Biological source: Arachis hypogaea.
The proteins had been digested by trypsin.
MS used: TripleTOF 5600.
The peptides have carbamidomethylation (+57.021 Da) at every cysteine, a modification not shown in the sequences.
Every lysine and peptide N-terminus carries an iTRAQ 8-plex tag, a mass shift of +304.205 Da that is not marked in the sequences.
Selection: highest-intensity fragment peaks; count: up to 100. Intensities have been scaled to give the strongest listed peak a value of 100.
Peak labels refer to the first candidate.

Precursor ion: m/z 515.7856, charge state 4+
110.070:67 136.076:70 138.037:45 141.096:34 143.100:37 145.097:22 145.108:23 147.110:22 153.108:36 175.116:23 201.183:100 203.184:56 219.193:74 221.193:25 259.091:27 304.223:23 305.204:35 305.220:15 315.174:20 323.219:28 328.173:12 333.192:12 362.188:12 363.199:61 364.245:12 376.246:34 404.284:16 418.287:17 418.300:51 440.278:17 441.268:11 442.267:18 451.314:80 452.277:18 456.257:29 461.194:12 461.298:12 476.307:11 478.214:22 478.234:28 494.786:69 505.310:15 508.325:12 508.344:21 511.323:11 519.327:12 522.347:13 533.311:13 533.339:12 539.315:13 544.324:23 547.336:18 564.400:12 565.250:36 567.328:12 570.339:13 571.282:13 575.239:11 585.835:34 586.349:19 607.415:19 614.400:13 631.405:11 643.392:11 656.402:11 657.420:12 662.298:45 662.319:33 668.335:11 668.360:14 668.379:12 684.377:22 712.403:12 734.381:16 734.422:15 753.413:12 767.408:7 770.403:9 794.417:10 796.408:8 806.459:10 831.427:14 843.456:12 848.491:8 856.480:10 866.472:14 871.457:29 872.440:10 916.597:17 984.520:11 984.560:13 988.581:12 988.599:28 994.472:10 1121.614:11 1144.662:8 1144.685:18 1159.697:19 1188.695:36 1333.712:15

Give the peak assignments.
ion	m/z
y1	175.116
y3	363.199
y4	478.234
y5	565.250
y6	662.319
y8	872.440
b1	418.300
b6	988.581
b6(2+)	494.786
b7(2+)	544.324
b8	1188.695
y4-17	461.194
b3-17	614.400
b4-17(2+)	364.245
b8-18(2+)	585.835
GRIE internal	456.257

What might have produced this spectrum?
IGRIEDVTPIPSDSTR [very high, 99%]

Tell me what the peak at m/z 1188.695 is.
m/z 1188.695 is b8: the first 8 residues (IGRIEDVT), charge 1+.

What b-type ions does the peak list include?
b1, b6, b7 and b8.

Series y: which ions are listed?
y1, y3, y4, y5, y6 and y8.

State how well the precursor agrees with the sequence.
The mass error is -4.0 ppm, as the calculated m/z is 515.7877.